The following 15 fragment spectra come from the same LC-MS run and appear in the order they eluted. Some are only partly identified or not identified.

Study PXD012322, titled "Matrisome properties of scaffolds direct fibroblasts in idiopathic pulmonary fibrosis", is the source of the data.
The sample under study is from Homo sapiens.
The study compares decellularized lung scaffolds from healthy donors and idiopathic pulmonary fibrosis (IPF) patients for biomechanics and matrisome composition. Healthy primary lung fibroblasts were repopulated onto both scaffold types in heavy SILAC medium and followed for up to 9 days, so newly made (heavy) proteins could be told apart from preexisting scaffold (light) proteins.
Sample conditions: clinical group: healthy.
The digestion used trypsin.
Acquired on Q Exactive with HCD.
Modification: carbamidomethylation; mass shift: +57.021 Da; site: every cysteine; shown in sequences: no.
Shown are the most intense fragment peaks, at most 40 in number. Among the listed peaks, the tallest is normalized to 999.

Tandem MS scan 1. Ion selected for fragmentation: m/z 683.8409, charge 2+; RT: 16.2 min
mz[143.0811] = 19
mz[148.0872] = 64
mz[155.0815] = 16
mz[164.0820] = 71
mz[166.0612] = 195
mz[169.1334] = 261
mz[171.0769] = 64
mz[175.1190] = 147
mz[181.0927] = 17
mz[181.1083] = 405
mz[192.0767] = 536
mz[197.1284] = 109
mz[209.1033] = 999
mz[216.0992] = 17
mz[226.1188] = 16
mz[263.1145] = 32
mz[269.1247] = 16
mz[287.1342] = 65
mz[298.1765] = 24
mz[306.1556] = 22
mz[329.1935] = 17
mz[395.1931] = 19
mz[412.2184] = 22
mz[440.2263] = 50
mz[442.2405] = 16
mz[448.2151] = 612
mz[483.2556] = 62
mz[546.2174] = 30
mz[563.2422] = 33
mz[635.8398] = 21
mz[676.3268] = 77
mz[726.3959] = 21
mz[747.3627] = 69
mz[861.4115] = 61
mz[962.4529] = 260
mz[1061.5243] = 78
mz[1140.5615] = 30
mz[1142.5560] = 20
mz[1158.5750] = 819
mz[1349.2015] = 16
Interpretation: AHPVTNAIDGSER
How sure: 99%
Assigned peaks: 169.13 is internal PV-CO | 175.12 is y_1 | 181.11 is a_2 | 197.13 is internal PV | 209.10 is b_2 | 216.10 is internal TN | 287.13 is y_2-NH3 | 298.18 is internal PVT | 306.16 is b_3 | 412.22 is internal PVTN | 448.22 is y_4 | 483.26 is internal PVTNA | 546.22 is y_5-NH3 | 563.24 is y_5 | 676.33 is y_6 | 747.36 is y_7 | 861.41 is y_8 | 962.45 is y_9 | 1061.52 is y_10 | 1140.56 is y_11-H2O | 1158.58 is y_11

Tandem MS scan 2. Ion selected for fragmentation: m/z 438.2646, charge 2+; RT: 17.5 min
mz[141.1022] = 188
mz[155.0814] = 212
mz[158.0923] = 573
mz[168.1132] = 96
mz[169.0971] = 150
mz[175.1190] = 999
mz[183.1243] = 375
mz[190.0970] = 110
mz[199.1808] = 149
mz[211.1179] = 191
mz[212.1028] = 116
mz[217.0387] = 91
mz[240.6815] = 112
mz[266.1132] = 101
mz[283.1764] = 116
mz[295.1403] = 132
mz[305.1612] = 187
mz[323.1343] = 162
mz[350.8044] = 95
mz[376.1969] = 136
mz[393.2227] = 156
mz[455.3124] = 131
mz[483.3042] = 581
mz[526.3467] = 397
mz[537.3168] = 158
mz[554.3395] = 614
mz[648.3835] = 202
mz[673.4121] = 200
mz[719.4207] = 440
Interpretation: RALAAAFR
How sure: 99%
Assigned peaks: 158.09 is y_1-NH3 | 175.12 is y_1 | 211.12 is b_2-NH3 | 305.16 is y_2-NH3 | 376.20 is y_3-NH3 | 393.22 is y_3 | 455.31 is a_5 | 483.30 is b_5 | 526.35 is a_6 | 537.32 is b_6-NH3 | 554.34 is b_6 | 648.38 is y_6 | 719.42 is y_7

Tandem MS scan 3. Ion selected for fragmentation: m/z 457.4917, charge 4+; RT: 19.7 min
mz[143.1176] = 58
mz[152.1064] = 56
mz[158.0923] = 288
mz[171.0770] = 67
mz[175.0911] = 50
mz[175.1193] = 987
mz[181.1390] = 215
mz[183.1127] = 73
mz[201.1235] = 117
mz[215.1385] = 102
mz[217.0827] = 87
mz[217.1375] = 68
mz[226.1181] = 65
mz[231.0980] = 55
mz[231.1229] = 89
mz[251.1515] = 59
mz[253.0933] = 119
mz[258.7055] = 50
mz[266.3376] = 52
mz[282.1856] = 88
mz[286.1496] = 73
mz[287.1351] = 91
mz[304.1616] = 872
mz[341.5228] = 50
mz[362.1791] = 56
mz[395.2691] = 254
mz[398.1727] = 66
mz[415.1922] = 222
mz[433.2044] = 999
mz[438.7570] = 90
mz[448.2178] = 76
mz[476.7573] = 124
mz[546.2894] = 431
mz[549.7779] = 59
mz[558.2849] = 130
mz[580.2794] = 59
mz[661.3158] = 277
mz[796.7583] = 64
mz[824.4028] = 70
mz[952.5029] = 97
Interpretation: LKNKHEAMITDLEER
How sure: 90%
Assigned peaks: 158.09 is y_1-NH3 | 175.12 is y_1 | 215.14 is internal IT | 217.08 is internal TD | 286.15 is y_2-H2O | 287.14 is y_2-NH3 | 304.16 is y_2 | 415.19 is y_3-H2O | 433.20 is y_3 | 476.76 is b_8++ | 546.29 is y_4 | 661.32 is y_5 | 952.50 is b_8

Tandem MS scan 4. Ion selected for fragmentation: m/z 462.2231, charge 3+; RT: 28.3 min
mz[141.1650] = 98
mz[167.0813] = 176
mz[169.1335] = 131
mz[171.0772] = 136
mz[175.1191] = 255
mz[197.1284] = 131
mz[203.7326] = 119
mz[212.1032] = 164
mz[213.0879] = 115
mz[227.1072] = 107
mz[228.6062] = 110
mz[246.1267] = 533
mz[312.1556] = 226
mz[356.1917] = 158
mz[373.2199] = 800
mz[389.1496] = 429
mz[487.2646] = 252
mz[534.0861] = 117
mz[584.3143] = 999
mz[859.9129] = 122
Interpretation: CLDPVDTPNPTR
How sure: 90%
Assigned peaks: 169.13 is internal PV-CO | 175.12 is y_1 | 197.13 is internal PV | 212.10 is internal PN | 213.09 is internal DP | 246.13 is a_2 | 312.16 is internal DPV | 356.19 is y_3-NH3 | 373.22 is y_3 | 389.15 is b_3 | 487.26 is y_4 | 584.31 is y_5

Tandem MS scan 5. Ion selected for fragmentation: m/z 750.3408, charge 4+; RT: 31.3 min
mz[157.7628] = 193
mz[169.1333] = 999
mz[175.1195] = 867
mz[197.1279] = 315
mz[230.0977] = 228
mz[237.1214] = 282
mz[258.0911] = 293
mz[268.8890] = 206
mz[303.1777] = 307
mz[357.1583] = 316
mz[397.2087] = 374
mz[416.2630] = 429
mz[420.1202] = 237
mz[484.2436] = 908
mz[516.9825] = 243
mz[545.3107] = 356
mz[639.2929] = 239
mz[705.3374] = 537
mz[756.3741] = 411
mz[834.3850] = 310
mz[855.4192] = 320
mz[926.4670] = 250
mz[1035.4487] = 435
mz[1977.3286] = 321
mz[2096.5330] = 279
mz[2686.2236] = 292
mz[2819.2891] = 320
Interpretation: KSPCPSVVAPVCGSDASTYSNECELQR
How sure: 90%
Assigned peaks: 169.13 is internal PV-CO | 175.12 is y_1 | 197.13 is internal PV | 230.10 is internal PC-CO | 258.09 is internal PC | 303.18 is y_2 | 357.16 is internal PVC | 416.26 is y_3 | 420.12 is internal CGSD | 545.31 is y_4 | 639.29 is b_6-H2O | 705.34 is y_5 | 756.37 is b_7 | 834.39 is y_6 | 926.47 is b_9 | 1035.45 is y_8

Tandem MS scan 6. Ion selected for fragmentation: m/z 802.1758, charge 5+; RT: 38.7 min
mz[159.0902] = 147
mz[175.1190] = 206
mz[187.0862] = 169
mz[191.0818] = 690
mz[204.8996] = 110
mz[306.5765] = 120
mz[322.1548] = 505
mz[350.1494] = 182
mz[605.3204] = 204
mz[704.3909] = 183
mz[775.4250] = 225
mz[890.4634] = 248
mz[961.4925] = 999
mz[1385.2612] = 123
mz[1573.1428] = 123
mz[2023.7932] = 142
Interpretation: YWCNDGKTPGAVNACHLSCSALLQDNIADAVACAKR
How sure: 60%
Lower-ranked matches: something else [40%]
Assigned peaks: 159.09 is immonium W | 175.12 is y_1 | 322.15 is a_2 | 350.15 is b_2 | 605.32 is y_5 | 704.39 is y_6 | 775.43 is y_7 | 890.46 is y_8 | 961.49 is y_9

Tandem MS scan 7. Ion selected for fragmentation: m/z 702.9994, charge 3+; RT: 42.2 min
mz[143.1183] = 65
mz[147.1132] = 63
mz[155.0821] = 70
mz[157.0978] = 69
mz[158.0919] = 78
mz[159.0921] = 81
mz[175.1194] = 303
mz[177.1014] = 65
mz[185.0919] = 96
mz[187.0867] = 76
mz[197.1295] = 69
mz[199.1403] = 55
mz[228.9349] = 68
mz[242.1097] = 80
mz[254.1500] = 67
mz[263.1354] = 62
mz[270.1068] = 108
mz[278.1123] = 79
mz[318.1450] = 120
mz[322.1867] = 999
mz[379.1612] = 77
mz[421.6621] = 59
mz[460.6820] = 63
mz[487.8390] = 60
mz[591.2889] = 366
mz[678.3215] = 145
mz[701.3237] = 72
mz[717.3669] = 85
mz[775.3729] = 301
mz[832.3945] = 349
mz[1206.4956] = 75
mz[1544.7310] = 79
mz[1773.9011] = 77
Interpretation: YNTYAYVGLTEGPSPGDFR
How sure: 90%
Assigned peaks: 155.08 is internal GP | 157.10 is internal VG | 158.09 is y_1-NH3 | 175.12 is y_1 | 185.09 is internal PS | 270.11 is internal PGD | 278.11 is b_2 | 322.19 is y_2 | 379.16 is b_3 | 591.29 is y_5 | 678.32 is y_6 | 775.37 is y_7 | 832.39 is y_8

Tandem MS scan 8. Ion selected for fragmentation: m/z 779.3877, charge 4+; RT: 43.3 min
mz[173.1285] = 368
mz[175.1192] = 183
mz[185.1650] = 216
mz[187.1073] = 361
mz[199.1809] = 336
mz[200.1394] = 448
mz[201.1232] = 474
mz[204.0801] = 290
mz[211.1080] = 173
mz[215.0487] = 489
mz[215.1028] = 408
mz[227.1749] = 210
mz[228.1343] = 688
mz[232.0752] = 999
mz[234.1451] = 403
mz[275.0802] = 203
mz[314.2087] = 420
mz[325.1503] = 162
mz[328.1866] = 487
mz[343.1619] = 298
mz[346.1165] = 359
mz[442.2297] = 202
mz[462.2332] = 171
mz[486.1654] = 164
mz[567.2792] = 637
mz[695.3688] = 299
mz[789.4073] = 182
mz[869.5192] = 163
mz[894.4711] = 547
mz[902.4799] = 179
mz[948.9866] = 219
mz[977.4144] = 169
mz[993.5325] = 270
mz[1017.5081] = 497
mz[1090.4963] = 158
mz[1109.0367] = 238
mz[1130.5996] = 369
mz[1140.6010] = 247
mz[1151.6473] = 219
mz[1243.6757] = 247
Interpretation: ACNLDVILGFDGSRDQNVFVAQKGFESK
How sure: 90%
Assigned peaks: 204.08 is a_2 | 232.08 is b_2 | 234.15 is y_2 | 328.19 is internal LDV | 343.16 is internal NLD | 346.12 is b_3 | 442.23 is internal NLDV | 462.23 is internal KGFE | 567.28 is y_5 | 695.37 is y_6 | 894.47 is y_8 | 948.99 is y_17++ | 993.53 is y_9 | 1140.60 is y_10

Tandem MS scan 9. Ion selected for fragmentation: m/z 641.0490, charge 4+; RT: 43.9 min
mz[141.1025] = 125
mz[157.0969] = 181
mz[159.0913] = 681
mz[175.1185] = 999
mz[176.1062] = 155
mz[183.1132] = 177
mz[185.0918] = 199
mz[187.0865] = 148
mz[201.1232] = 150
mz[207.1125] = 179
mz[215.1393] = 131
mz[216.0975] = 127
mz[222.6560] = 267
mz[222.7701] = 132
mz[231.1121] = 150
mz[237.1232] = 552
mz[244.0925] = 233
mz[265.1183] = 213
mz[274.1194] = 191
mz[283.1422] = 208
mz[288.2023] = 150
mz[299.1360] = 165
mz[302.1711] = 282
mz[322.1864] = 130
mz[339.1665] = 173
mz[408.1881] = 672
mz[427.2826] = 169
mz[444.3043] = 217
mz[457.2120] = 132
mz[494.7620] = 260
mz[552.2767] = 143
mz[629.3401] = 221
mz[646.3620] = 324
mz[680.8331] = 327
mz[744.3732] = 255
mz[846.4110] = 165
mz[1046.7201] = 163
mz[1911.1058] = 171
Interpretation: GSFTYFAPSNEAWDNLDSDIRR
How sure: 90%
Assigned peaks: 157.10 is internal PS-CO | 159.09 is immonium W | 175.12 is y_1 | 185.09 is internal PS | 216.10 is internal NE-CO | 222.66 is y_3++ | 237.12 is internal TY-CO | 244.09 is internal NE | 265.12 is internal TY | 274.12 is b_3-H2O | 299.14 is internal PSN | 427.28 is y_3-NH3 | 444.30 is y_3 | 494.76 is y_8++ | 552.28 is y_9++ | 629.34 is y_5-NH3 | 646.36 is y_5 | 680.83 is y_11++

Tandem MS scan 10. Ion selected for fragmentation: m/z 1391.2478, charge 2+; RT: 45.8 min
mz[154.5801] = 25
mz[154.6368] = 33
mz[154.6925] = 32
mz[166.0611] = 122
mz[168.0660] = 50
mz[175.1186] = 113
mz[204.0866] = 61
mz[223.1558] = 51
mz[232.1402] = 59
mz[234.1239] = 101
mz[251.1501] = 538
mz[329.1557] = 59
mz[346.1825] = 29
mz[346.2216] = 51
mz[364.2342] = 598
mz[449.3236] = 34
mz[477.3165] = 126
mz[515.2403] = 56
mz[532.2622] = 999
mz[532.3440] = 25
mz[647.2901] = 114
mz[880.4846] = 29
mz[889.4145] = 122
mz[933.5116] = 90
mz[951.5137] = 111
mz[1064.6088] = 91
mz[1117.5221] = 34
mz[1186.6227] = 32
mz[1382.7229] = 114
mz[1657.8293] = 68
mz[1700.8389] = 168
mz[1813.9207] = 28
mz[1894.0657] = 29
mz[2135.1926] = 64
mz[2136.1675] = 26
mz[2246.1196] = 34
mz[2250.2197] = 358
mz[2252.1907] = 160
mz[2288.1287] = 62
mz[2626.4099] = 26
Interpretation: IHLISTQSAIPYALRVELEDWNGR
How sure: 90%
Assigned peaks: 175.12 is y_1 | 223.16 is a_2 | 232.14 is y_2 | 251.15 is b_2 | 329.16 is y_3-NH3 | 346.18 is y_3 | 346.22 is b_3-H2O | 364.23 is b_3 | 449.32 is a_4 | 477.32 is b_4 | 515.24 is y_4-NH3 | 532.26 is y_4 | 647.29 is y_5 | 880.48 is b_8 | 889.41 is y_7 | 933.51 is b_9-H2O | 1064.61 is b_10 | 1117.52 is y_9 | 1382.72 is precursor-NH3++ | 1700.84 is y_14-NH3 | 1813.92 is y_15-NH3 | 2135.19 is b_19 | 2250.22 is b_20 | 2288.13 is y_20-NH3

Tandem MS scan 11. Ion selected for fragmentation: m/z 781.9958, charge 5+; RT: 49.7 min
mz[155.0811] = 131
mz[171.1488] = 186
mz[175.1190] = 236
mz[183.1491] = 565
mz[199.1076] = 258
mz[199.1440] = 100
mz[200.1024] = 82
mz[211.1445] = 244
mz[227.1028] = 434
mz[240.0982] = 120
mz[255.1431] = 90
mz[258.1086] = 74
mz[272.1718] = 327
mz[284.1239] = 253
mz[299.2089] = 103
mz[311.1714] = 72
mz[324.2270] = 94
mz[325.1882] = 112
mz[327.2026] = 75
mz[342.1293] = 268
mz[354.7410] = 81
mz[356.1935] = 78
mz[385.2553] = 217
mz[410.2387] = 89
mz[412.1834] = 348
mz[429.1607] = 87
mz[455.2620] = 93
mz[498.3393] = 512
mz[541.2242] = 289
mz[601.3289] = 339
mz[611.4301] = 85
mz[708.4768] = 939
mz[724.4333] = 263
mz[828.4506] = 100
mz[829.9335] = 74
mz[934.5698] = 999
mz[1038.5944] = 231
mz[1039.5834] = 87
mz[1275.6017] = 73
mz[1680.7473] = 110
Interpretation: VVAQGVGIPEDSIFTMADRGECVPGEQEPEPILIPR
How sure: 90%
Assigned peaks: 155.08 is internal PG | 171.15 is a_2 | 175.12 is y_1 | 183.15 is internal IP-CO | 199.11 is internal PE-CO | 199.14 is b_2 | 200.10 is internal AQ | 211.14 is internal IP | 227.10 is internal PE | 240.10 is internal EQ-H2O | 255.14 is y_2-NH3 | 258.11 is internal EQ | 272.17 is y_2 | 284.12 is internal PGE | 324.23 is internal PIL | 327.20 is internal GVGI | 342.13 is internal PED | 354.74 is y_6++ | 356.19 is internal VAQG | 385.26 is y_3 | 412.18 is internal PGEQ | 429.16 is internal PEDS | 455.26 is b_5 | 498.34 is y_4 | 541.22 is internal PGEQE | 708.48 is y_6 | 724.43 is b_8 | 934.57 is y_8

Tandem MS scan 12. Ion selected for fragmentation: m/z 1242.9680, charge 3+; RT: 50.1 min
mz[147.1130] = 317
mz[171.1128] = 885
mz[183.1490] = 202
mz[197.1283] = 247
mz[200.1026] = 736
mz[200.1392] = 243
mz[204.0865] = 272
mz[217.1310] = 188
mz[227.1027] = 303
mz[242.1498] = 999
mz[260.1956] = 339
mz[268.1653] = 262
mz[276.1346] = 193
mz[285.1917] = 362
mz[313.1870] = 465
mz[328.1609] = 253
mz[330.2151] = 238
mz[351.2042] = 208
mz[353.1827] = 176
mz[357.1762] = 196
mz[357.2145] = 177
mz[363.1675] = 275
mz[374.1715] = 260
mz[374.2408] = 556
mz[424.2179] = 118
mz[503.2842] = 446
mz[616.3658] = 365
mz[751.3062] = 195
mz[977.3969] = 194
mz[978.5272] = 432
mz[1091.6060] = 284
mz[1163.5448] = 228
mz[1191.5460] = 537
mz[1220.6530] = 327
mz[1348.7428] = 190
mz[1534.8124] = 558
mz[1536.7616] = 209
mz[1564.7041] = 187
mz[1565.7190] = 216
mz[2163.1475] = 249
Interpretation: IGAAQFSDTYHPEFPLGTFIGEKEISFQIENIK
How sure: 90%
Assigned peaks: 147.11 is y_1 | 171.11 is b_2 | 200.10 is internal AQ | 227.10 is internal PE | 242.15 is b_3 | 260.20 is y_2 | 268.17 is internal PLG | 276.13 is internal QF | 285.19 is a_4 | 313.19 is b_4 | 328.16 is internal GAAQ | 357.18 is internal IEN | 357.21 is y_3-NH3 | 363.17 is internal QFS | 374.17 is internal PEF | 374.24 is y_3 | 424.22 is b_5-NH3 | 503.28 is y_4 | 616.37 is y_5 | 978.53 is y_8 | 1091.61 is y_9 | 1163.54 is a_11 | 1191.55 is b_11 | 1220.65 is y_10 | 1348.74 is y_11 | 1534.81 is y_13 | 1564.70 is b_14 | 1565.72 is b_14 isotope | 2163.15 is y_19

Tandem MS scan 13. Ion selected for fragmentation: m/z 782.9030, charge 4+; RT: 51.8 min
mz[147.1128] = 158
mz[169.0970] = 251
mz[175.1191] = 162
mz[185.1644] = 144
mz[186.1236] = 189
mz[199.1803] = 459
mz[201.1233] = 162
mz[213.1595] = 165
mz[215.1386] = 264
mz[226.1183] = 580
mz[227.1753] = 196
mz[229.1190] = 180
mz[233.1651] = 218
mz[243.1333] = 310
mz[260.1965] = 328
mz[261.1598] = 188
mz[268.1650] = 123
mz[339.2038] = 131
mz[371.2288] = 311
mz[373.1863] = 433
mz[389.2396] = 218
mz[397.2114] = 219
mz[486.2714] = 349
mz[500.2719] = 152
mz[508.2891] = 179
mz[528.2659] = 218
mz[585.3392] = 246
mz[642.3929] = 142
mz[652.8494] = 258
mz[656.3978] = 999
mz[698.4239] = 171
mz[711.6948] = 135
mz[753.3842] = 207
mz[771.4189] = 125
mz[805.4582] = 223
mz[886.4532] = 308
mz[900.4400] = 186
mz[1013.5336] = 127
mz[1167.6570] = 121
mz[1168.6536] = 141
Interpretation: IEEGVPQFLVLISSGKSDDEVDDPAVELK
How sure: 90%
Assigned peaks: 147.11 is y_1 | 215.14 is a_2 | 243.13 is b_2 | 260.20 is y_2 | 268.17 is internal PAV | 371.23 is y_3-H2O | 373.19 is internal PQF | 389.24 is y_3 | 397.21 is internal PAVE | 486.27 is internal PQFL | 500.27 is a_5 | 528.27 is b_5 | 585.34 is internal PQFLV | 656.40 is y_6 | 698.42 is internal PQFLVL | 753.38 is b_7 | 771.42 is y_7 | 886.45 is y_8 | 900.44 is b_8 | 1013.53 is b_9

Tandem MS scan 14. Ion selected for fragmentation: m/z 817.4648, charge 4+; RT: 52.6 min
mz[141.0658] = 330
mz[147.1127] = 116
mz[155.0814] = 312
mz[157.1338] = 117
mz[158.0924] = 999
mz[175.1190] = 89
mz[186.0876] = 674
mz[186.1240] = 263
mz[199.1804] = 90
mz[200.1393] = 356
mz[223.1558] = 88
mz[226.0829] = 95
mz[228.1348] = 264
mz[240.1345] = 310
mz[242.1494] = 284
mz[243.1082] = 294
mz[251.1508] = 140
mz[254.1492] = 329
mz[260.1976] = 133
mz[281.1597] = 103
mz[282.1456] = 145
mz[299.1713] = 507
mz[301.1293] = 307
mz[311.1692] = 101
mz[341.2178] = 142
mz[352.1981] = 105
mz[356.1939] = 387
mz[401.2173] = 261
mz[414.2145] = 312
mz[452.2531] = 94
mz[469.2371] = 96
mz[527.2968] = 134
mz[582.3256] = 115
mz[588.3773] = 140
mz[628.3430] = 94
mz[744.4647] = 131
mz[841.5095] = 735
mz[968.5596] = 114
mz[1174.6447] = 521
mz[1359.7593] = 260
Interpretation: NALQNIILYHLTPGVFIGKGFEPGVTNILK
How sure: 90%
Assigned peaks: 147.11 is y_1 | 155.08 is internal PG | 158.09 is a_2 | 186.09 is b_2 | 186.12 is internal GK | 200.14 is internal NI-CO | 223.16 is internal HL-CO | 228.13 is internal NI | 242.15 is internal LQ | 243.11 is internal QN | 251.15 is internal HL | 254.15 is internal PGV | 260.20 is y_2 | 281.16 is b_3-H2O | 282.15 is b_3-NH3 | 299.17 is b_3 | 301.13 is internal YH | 341.22 is internal NII | 352.20 is internal HLT | 356.19 is internal LQN | 401.22 is internal PGVF | 414.21 is internal LYH | 469.24 is internal PGVTN | 527.30 is internal ILYH | 582.33 is internal PGVTNI | 588.38 is y_5 | 744.46 is y_7 | 841.51 is y_8 | 1174.64 is y_11 | 1359.76 is y_13

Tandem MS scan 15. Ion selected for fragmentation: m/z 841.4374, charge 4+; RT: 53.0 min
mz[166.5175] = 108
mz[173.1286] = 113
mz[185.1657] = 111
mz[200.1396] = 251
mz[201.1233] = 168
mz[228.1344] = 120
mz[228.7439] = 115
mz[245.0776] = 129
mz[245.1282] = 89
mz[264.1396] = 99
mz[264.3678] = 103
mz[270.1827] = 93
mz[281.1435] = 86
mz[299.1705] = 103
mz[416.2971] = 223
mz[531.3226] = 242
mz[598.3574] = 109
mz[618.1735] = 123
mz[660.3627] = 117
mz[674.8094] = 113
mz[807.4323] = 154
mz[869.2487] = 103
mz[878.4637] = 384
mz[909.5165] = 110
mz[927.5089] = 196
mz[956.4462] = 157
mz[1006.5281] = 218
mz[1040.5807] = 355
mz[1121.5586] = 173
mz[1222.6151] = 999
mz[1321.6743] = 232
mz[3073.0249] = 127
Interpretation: VKLQELESLIANLGTGDEMVTDQAFEDRLK
How sure: 90%
Assigned peaks: 173.13 is internal SL-CO | 200.14 is y_3-NH3++ | 201.12 is internal SL | 228.13 is internal NL | 245.08 is internal DE | 299.17 is internal IAN | 416.30 is y_3 | 531.32 is y_4 | 598.36 is b_5 | 660.36 is y_5 | 807.43 is y_6 | 878.46 is y_7 | 909.52 is b_8-H2O | 927.51 is b_8 | 956.45 is y_17++ | 1006.53 is y_8 | 1040.58 is b_9 | 1121.56 is y_9 | 1222.62 is y_10 | 1321.67 is y_11